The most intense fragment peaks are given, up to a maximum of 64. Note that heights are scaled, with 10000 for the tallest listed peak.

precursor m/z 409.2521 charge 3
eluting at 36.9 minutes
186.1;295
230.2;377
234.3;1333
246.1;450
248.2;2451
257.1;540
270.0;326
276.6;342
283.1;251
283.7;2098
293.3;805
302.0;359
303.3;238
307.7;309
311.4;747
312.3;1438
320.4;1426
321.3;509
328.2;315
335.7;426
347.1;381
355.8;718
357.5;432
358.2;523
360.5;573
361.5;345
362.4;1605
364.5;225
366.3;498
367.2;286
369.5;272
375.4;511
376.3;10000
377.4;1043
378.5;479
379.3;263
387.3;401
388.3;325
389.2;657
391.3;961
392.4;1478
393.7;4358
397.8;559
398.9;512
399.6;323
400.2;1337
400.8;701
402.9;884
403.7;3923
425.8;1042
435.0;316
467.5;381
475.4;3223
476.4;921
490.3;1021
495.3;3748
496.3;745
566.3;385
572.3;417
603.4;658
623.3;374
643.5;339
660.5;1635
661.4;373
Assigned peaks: 376.3 = y1 +K(+229.16); 475.4 = y2 +V; 603.4 = y3 +Q; 660.5 = y4 +G; 495.3 = b2 +(+229.16)-QH; 248.2 = b2++; 566.3 = b3 +A; 283.7 = b3++; 623.3 = b4 +G; 312.3 = b4++; 425.8 = b6++ +QV; 403.7 = prec-H2O+++; 377.4 = y1 isotope; 476.4 = y2 isotope; 496.3 = b2 isotope; 661.4 = y4 isotope
Ranked matches:
- (+229.16)-QHAGQVK(+229.16) 99%
Molecular formula: C48[13C]8H94N14[15N]2O14 | Intensity explained: 52% | Bonds covered: 5 of 6 | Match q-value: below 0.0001 | Taxon: Homo sapiens | Observed mass: 1224.734 Da | Residues the ladder does not order: Q1-H2

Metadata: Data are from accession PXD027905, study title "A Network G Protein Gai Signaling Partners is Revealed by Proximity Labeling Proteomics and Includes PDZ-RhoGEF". The sample material stems from Homo sapiens. The study used BioID2 proximity labeling in intact cells to find proteins that selectively interact with the GTP-bound (active) form of Gαi1. Biotinylated proteins from cells expressing BioID2-tagged Gαi1 constructs, including a constitutively active mutant, were compared by TMT 10-plex quantitative proteomics. All conditions are multiplexed in one pooled, fractionated sample. Digested with trypsin. Acquisition: CID on Orbitrap Fusion. Fragment m/z values are accurate only to about 0.5.